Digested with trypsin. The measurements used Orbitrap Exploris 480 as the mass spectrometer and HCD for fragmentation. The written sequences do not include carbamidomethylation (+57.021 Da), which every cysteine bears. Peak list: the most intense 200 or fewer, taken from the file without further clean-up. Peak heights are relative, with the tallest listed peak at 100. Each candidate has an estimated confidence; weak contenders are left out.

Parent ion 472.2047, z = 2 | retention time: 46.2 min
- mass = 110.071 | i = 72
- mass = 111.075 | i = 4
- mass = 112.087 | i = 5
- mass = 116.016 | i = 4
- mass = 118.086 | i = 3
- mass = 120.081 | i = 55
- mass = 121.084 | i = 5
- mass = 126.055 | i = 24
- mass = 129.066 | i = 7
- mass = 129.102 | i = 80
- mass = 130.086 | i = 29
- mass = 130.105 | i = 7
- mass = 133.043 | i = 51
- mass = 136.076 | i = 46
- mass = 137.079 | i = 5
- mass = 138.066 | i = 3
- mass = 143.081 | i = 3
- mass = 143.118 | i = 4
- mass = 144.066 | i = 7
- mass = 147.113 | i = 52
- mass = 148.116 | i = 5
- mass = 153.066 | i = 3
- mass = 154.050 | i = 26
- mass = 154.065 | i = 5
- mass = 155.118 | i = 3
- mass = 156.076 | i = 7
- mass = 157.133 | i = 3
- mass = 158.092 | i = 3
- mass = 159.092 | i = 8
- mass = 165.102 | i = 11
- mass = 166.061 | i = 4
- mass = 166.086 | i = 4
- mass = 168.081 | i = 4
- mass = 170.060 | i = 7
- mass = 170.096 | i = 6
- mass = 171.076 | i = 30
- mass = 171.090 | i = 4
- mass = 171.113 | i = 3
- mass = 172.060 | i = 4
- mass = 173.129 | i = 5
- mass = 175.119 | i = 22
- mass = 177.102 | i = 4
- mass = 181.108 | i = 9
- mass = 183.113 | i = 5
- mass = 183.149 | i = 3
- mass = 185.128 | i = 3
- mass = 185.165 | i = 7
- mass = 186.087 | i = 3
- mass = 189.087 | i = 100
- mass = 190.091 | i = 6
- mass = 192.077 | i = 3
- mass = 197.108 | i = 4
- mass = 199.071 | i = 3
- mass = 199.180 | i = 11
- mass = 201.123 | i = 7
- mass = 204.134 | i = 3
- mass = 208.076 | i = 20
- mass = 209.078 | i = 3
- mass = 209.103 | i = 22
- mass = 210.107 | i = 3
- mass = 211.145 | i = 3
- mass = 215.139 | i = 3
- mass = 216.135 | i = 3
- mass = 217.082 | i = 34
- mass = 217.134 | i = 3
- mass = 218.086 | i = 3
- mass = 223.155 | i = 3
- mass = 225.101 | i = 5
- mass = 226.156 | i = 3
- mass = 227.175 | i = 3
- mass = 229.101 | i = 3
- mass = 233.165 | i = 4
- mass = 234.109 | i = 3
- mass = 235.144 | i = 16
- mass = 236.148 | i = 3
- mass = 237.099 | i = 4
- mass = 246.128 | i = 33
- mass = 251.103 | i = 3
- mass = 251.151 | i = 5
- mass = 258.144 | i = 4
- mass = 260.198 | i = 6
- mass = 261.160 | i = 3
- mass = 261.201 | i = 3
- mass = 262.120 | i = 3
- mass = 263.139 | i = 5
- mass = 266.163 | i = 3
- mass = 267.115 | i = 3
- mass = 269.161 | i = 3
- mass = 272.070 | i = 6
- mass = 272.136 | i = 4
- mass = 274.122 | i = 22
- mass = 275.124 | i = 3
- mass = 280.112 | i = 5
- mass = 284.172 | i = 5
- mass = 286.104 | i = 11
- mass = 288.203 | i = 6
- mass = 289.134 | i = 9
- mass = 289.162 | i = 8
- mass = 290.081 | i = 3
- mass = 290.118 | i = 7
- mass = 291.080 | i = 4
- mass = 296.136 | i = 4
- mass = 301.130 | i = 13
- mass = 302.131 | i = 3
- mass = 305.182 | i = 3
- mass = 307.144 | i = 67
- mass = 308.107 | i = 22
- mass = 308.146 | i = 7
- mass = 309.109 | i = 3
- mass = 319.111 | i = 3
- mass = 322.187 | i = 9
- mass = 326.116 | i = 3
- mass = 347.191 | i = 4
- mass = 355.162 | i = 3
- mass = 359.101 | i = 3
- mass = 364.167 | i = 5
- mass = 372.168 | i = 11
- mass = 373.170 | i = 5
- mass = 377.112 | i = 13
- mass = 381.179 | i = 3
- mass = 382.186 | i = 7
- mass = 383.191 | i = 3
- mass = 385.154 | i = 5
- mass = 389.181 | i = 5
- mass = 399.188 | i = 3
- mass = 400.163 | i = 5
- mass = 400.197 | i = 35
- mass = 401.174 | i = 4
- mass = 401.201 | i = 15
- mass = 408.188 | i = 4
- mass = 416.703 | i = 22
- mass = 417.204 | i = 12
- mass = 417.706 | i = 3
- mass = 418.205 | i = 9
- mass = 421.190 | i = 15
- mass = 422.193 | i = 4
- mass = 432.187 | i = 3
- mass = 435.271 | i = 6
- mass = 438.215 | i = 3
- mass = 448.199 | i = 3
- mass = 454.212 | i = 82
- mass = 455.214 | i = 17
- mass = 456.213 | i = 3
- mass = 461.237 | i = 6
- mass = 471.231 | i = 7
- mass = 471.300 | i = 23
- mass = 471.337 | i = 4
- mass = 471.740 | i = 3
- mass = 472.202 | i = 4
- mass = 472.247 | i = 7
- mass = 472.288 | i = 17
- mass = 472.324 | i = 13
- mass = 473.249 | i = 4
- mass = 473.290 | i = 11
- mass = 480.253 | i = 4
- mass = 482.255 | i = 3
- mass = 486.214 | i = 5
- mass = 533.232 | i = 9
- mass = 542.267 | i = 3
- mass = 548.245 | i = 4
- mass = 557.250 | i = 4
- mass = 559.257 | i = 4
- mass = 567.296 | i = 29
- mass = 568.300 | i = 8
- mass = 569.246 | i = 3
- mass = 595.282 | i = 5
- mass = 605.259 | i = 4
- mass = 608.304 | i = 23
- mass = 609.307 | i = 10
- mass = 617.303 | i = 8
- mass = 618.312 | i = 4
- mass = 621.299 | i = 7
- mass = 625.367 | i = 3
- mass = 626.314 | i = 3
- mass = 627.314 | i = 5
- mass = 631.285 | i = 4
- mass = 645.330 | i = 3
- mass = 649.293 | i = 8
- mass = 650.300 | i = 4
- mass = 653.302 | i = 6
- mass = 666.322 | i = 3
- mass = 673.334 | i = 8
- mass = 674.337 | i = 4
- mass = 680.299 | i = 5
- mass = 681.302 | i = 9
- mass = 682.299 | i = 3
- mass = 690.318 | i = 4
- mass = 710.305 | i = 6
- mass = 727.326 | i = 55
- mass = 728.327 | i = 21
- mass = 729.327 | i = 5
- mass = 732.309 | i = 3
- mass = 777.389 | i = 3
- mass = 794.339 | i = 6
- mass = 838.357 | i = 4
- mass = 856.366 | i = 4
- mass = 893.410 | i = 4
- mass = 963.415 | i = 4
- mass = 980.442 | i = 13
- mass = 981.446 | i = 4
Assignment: SECIFCK (probable)
PTMs: only the fixed ones
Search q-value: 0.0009
Observed mass: 942.395 Da
Marked peaks: 147.113: y1; 307.144: y2; 454.212: y3; 567.296: y4; 727.326: y5; 364.167: y5²⁺; 856.366: y6; 217.082: b2; 377.112: b3; 129.102: y1-H2O; 130.086: y1-NH3; 289.134: y2-H2O; 290.118: y2-NH3; 710.305: y5-NH3; 838.357: y6-H2O; 199.071: b2-H2O; 359.101: b3-H2O; 189.087: a2; 472.202: prec²⁺; 421.190: internal CIF; 120.081: imm F; 133.043: imm C(cam); 121.084: imm F+i; 130.105: y1-H2O+i; 148.116: y1+i; 190.091: a2+i; 218.086: b2+i; 308.146: y2+i; 422.193: internal CIF+i; 455.214: y3+i; 456.213: y3+2i; 568.300: y4+i; 728.327: y5+i; 729.327: y5+2i